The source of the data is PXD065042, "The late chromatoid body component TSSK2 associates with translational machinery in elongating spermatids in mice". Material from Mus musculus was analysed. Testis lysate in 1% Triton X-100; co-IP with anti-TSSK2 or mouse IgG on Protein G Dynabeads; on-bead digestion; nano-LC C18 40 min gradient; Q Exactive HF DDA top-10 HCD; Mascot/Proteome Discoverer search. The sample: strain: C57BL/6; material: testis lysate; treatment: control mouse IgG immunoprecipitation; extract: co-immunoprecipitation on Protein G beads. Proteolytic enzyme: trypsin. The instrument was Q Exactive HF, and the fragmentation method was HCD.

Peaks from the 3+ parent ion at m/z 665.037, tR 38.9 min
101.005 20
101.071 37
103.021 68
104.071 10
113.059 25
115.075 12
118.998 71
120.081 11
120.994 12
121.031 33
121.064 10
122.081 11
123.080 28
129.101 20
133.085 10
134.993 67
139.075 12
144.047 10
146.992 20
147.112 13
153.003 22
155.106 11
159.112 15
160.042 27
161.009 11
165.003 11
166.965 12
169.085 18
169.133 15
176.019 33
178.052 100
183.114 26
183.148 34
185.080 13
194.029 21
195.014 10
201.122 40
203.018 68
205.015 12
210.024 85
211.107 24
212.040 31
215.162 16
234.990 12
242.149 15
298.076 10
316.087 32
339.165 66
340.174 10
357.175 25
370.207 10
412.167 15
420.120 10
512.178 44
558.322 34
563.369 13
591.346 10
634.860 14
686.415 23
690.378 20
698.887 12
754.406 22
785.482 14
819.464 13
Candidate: QVQLQQSGPELVKPGASVK
ID confidence: high, 90%
Could also be: n/a
Formula: C87H149N25O28; Calculated monoisotopic mass: 1992.1004 Da; Backbone bonds with an ion: 8 of 18; Measured neutral mass: 1992.089 Da
Interpreted peaks: 339.165 is b3-NH3, 101.071 is a1, 558.322 is y6, 211.107 is b2-NH3, 686.415 is y7, 754.406 is y15-NH3^2, 129.101 is y1-H2O, 690.378 is y14-NH3^2, 785.482 is y8, 634.860 is y13^2, 819.464 is y16^2, 147.112 is y1, 698.887 is y14^2, 591.346 is y12^2